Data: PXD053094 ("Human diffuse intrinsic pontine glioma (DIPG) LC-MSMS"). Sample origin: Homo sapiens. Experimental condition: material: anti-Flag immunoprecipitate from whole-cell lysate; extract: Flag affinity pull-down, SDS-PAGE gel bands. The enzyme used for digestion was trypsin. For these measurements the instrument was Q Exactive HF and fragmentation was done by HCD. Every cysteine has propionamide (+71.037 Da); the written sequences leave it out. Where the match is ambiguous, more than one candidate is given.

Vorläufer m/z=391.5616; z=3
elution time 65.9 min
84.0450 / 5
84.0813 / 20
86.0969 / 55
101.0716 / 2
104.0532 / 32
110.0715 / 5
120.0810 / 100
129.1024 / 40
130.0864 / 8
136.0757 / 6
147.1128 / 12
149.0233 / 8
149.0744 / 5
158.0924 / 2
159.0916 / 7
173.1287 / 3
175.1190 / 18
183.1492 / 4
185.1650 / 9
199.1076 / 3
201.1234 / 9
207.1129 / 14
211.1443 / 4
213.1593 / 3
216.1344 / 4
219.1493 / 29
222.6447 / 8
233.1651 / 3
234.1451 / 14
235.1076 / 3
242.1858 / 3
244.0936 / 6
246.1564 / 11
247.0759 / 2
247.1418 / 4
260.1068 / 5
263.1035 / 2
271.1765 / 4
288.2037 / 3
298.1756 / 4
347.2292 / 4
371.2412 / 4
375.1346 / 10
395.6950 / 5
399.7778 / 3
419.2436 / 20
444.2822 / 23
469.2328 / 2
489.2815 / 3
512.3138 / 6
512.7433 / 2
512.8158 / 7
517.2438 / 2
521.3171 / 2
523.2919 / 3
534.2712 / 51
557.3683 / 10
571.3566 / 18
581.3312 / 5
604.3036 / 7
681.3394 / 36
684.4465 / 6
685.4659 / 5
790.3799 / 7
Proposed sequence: MQDIKLPLSK, 0.99
PTMs: none | Molecular formula: C52H93N13O15S | Theoretical neutral mass: 1171.6635 Da | Taxon: Homo sapiens | Precursor neutral mass: 1171.663 Da
Labelled peaks: imm. Q-NH3 = 84.0450; imm. K-NH3 = 84.0813; imm. L/I = 86.0969; imm. Q = 101.0716; imm. M = 104.0532; y1-H2O = 129.1024; y1-NH3 = 130.0864; y1 = 147.1128; y2-H2O = 216.1344; y4^2+ = 222.6447; y2 = 234.1451; b2 = 260.1068; int(PLS) = 298.1756; y3 = 347.2292; b3 = 375.1346; y7^2+ = 399.7778; y4 = 444.2822; y9-H2O^2+ = 512.3138; y9-H2O^2+ M+1 = 512.8158; y9^2+ = 521.3171; y5 = 557.3683; y6 = 685.4659